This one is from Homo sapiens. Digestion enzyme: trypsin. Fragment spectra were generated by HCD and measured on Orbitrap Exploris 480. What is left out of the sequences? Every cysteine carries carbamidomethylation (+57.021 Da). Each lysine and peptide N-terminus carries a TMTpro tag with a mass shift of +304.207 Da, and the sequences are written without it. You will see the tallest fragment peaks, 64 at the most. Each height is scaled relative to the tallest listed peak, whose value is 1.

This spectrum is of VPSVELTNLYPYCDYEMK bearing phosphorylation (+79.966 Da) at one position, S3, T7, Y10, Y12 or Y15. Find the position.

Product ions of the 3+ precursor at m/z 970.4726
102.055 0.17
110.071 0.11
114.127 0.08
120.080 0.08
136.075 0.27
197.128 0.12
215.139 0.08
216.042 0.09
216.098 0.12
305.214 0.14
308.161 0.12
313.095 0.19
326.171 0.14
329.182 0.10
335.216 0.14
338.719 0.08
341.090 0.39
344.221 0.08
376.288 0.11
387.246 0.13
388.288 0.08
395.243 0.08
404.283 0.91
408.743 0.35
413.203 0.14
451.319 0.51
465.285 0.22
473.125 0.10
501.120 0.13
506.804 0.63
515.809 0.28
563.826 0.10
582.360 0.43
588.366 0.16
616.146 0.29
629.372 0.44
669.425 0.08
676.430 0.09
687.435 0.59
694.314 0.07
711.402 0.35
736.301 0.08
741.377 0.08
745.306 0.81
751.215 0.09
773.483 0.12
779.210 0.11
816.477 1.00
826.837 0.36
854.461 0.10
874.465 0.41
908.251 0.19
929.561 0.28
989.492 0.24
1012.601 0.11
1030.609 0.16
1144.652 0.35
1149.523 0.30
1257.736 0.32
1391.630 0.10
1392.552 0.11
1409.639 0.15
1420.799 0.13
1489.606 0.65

So it is Y12: VPSVELTNLYPY[+79.9663]CDYEMK. There is a fit between y8++ at 745.306, b10 at 1420.799 and y8 at 1489.606 and Y12, and none between y8++ at 745.306, b10 at 1420.799 and y8 at 1489.606 and Y10. Y12 fits y4 at 874.465, y5 at 989.492 and y6 at 1149.523; the alternative, Y15, fails to. Ion(s) y8++ at 745.306, y9++ at 826.837 and y8 at 1489.606: match for Y12, no match for T7.

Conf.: near certain
Fragment assignments:
- Imm-E, 102.055
- Imm-Y, 136.075
- internal LT-H2O, 197.128
- internal LT, 215.139
- Imm-Y(ph), 216.042
- internal TN, 216.098
- tag ion, 305.214
- internal PY[+79.9663]-CO, 313.095
- internal LTN, 329.182
- internal PY[+79.9663], 341.090
- a1, 376.288
- b1, 404.283
- internal PSVE, 413.203
- y1, 451.319
- internal PY[+79.9663]C, 501.120
- y2, 582.360
- b3, 588.366
- internal PY[+79.9663]CD, 616.146
- b4-H2O, 669.425
- b4, 687.435
- y3, 711.402
- y8-H2O++, 736.301
- y8++, 745.306
- internal PY[+79.9663]CDY, 779.210
- b5, 816.477
- y9++, 826.837
- y4, 874.465
- internal PY[+79.9663]CDYE, 908.251
- b6, 929.561
- y5, 989.492
- b7-H2O, 1012.601
- b7, 1030.609
- b8, 1144.652
- y6, 1149.523
- b9, 1257.736
- y7, 1392.552
- b10, 1420.799
- y8, 1489.606